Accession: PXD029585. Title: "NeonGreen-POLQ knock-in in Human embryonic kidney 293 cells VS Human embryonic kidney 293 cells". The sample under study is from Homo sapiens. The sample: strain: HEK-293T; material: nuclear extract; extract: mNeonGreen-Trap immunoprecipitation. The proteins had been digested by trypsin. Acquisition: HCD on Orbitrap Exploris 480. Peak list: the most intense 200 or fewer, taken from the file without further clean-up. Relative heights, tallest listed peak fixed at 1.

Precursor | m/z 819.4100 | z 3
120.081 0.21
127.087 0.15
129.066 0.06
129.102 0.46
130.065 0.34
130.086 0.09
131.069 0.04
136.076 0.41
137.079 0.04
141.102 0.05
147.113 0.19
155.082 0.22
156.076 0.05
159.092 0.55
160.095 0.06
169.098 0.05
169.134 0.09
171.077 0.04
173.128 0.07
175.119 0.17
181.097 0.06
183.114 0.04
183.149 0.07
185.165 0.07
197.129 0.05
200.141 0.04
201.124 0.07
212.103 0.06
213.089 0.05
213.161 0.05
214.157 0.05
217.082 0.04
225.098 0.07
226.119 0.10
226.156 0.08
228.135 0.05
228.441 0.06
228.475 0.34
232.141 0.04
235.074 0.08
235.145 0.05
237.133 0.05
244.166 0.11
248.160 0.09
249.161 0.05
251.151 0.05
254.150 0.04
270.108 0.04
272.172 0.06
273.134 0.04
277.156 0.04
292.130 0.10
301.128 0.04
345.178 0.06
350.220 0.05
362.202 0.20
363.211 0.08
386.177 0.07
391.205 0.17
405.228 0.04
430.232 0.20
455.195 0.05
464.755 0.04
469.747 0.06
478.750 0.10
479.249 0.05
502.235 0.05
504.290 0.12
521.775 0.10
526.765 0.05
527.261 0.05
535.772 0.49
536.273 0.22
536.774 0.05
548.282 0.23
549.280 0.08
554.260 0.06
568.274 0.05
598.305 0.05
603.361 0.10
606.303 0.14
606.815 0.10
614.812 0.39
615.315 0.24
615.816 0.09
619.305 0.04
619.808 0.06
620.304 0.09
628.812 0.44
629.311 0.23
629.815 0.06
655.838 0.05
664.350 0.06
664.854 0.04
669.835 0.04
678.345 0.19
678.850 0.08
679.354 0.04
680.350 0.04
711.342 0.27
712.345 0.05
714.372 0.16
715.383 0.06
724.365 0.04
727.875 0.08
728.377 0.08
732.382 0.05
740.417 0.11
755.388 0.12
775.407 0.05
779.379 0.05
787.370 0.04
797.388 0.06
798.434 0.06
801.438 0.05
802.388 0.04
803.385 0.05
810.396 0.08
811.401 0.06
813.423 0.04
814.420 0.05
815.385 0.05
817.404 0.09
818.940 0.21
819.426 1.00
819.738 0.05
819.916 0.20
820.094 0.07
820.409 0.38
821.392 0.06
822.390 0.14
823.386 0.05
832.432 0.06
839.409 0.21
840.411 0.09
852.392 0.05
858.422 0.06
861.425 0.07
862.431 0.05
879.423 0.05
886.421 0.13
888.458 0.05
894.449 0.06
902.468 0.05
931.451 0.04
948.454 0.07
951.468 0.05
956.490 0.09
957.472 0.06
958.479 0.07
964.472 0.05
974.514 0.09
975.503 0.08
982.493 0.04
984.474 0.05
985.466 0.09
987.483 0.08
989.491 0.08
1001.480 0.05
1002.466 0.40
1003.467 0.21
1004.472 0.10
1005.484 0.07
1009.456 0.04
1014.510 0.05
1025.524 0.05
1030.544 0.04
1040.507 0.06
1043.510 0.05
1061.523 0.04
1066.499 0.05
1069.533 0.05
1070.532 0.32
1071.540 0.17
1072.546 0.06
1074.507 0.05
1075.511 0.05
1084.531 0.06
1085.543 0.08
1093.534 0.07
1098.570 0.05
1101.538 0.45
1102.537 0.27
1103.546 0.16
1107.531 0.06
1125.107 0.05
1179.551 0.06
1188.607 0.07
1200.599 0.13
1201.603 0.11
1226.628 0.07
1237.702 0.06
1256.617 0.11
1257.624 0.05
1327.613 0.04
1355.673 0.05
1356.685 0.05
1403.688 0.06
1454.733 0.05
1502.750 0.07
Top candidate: GPVHIVHSENWVVYQYWNTK, probability 0.99
Mods: none | Elemental formula: C116H162N30O30 | Calculated mass: 2455.2073 Da | Error: +0.3 ppm | Intensity explained: 50% | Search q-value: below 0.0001 | Neutral mass: 2455.208 Da | Order not shown by the fragments: G1-P2
Ions assigned:
a2: 127.087
y1-H2O: 129.102
y1-NH3: 130.086
imm(Y): 136.076
imm(Y) M+1: 137.079
y1: 147.113
b2: 155.082
imm(W): 159.092
imm(W) M+1: 160.095
internal-PV-CO: 169.134
internal-IV-CO: 185.165
internal-PV: 197.129
internal-IV: 213.161
internal-SE: 217.082
internal-HS: 225.098
a3: 226.156
internal-VH: 237.133
y2: 248.160
internal-HI: 251.151
b3: 254.150
internal-NW-CO: 273.134
internal-YQ: 292.130
internal-NW: 301.128
y3-NH3: 345.178
internal-VHI: 350.220
y3: 362.202
a4: 363.211
b4: 391.205
b8-H2O²⁺: 405.228
internal-YQY: 455.195
b9-H2O²⁺: 469.747
b9²⁺: 478.750
b9²⁺ M+1: 479.249
b5: 504.290
b10-H2O²⁺: 526.765
b10-NH3²⁺: 527.261
b10²⁺: 535.772
b10²⁺ M+1: 536.273
b10²⁺ M+2: 536.774
y4: 548.282
y4 M+1: 549.280
internal-VYQY: 554.260
b6: 603.361
b11-H2O²⁺: 619.808
b11-NH3²⁺: 620.304
b11²⁺: 628.812
b11²⁺ M+1: 629.311
b11²⁺ M+2: 629.815
b12-NH3²⁺: 669.835
b12²⁺: 678.345
b12²⁺ M+1: 678.850
b12²⁺ M+2: 679.354
y5: 711.342
y5 M+1: 712.345
b13²⁺: 727.875
b13²⁺ M+1: 728.377
b7: 740.417
y12²⁺: 815.385
y6-H2O: 821.392
y6: 839.409
y6 M+1: 840.411
b9: 956.490
y7: 1002.466
y7 M+1: 1003.467
y7 M+2: 1004.472
y7 M+3: 1005.484
b10: 1070.532
b10 M+1: 1071.540
b10 M+2: 1072.546
y17-NH3²⁺: 1093.534
y8: 1101.538
y8 M+1: 1102.537
y8 M+2: 1103.546
y9: 1200.599
y9 M+1: 1201.603
b11: 1256.617
b11 M+1: 1257.624
b12: 1355.673
b12 M+1: 1356.685
b13: 1454.733